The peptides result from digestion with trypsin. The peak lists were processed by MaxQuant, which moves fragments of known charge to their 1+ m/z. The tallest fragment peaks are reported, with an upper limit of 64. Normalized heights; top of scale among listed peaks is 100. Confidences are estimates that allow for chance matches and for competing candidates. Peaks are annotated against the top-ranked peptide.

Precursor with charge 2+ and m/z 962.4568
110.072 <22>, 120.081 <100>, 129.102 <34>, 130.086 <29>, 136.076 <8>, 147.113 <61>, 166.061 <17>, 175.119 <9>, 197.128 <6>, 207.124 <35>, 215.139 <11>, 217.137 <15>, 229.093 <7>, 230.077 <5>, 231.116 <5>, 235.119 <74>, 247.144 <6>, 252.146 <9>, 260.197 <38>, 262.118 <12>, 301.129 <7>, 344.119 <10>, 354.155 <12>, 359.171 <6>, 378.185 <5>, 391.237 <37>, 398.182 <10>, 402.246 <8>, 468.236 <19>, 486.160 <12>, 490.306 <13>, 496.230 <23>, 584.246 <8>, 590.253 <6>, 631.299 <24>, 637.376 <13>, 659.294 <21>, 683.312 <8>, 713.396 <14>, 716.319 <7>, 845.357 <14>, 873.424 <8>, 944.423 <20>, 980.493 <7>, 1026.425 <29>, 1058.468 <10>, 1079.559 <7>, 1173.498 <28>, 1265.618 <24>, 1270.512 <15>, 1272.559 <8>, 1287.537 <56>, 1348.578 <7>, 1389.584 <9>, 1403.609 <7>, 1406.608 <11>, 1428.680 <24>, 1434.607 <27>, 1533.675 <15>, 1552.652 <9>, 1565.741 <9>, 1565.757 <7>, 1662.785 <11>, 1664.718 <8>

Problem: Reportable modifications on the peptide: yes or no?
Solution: No modification to report.

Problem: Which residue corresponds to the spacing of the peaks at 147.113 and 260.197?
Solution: The interval measures 113.084 and matches leucine or isoleucine (L/I), residue mass 113.084.

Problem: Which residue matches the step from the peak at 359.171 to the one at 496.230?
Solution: The interval measures 137.059 and matches histidine (H), residue mass 137.059.

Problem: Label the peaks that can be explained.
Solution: y1 (147.113) | y2 (260.197) | y3 (391.237) | y4 (490.306) | y5 (637.376) | y8 (980.493) | y9 (1079.559) | y11 (1265.618) | y12 (1428.680) | y13 (1565.741) | y14 (1662.785) | b3 (262.118) | b4 (359.171) | b5 (496.230) | b6 (659.294) | b7 (716.319) | b8 (845.357) | b9 (944.423) | b10 (1058.468) | b12 (1287.537) | b13 (1434.607) | b14 (1533.675) | b15 (1664.718) | y1-H2O (129.102) | y1-NH3 (130.086) | b12-NH3 (1270.512) | a5 (468.236) | a6 (631.299) | a13 (1406.608) | int. PH-CO (207.124) | int. NN (229.093) | int. ND (230.077) | int. VM (231.116) | int. PH (235.119) | int. FV (247.144) | int. HY (301.129) | int. NND (344.119) | int. FVM (378.185) | int. PHY (398.182) | int. PHYGE (584.246) | int. PHYGEV (683.312) | imm. H (110.072) | imm. F (120.081) | imm. Y (136.076)

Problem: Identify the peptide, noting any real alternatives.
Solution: GGFPHYGEVNNDFVMIK
Estimated confidence: 0.99

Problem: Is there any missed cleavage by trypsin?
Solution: The peptide contains none.

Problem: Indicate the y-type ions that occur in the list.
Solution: y1, y2, y3, y4, y5, y8, y9, y11, y12, y13 and y14.

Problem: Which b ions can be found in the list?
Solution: b3, b4, b5, b6, b7, b8, b9, b10, b12, b13, b14 and b15.

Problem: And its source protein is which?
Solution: Ribosomal protein L3 (LOC118273128, Q8WQI9, Spodoptera frugiperda), residues 318 to 334.